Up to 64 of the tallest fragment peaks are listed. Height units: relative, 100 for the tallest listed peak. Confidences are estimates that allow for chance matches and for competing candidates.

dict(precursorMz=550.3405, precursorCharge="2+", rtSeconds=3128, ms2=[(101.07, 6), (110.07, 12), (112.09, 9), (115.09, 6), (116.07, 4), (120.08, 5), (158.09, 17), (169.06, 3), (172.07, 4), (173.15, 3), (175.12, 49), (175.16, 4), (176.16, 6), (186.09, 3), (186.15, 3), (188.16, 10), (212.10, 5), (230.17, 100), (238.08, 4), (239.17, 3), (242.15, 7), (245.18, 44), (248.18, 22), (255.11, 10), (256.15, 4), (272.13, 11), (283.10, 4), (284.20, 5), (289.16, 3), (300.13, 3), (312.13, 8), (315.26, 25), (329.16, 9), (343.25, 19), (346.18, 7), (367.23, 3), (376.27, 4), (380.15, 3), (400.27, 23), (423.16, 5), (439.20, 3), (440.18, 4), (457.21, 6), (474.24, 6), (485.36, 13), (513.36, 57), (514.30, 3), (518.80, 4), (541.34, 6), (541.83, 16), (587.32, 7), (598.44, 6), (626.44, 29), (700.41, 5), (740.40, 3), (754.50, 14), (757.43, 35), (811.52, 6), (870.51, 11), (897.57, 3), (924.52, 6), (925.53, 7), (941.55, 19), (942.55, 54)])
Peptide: [TMT6plex]-IGLIQGNR
ID confidence: near certain
Alternative assignments: n/a
PTMs: a TMT 6/10/11-plex tag on the N-terminus
Theoretical neutral mass: 1098.6712 Da
Mass error: -4.3 ppm
Backbone bonds with an ion: 7 of 7
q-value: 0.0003
Protein match: ATP-dependent 6-phosphofructokinase, muscle type (Pfkm, P47857)
Location: 425-432
What each peak is:
* 101.07 = immonium Q
* 112.09 = immonium R-17
* 158.09 = y(1)-17
* 172.07 = internal GN
* 175.12 = y(1)
* 186.09 = internal QG
* 230.17 = intact tag
* 242.15 = internal IQ
* 272.13 = y(2)-17
* 284.20 = internal GLI
* 289.16 = y(2)
* 300.13 = internal QGN
* 315.26 = a(1)
* 329.16 = y(3)-17
* 343.25 = b(1)
* 346.18 = y(3)
* 400.27 = b(2)
* 457.21 = y(4)-17
* 474.24 = y(4)
* 485.36 = a(3)
* 513.36 = b(3)
* 541.34 = parent-18^2
* 541.83 = parent-17^2
* 587.32 = y(5)
* 598.44 = a(4)
* 626.44 = b(4)
* 700.41 = y(6)
* 740.40 = y(7)-17
* 754.50 = b(5)
* 757.43 = y(7)
* 811.52 = b(6)

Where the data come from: organism=Mus musculus. Sample conditions: material: CD4+ T cell blasts; extract: streptavidin affinity purification; mixed: p110δ-AviTag vs control pull-down, unstimulated vs TCR-stimulated. Digestion enzyme: trypsin. Run on Q Exactive Plus, fragmented with HCD.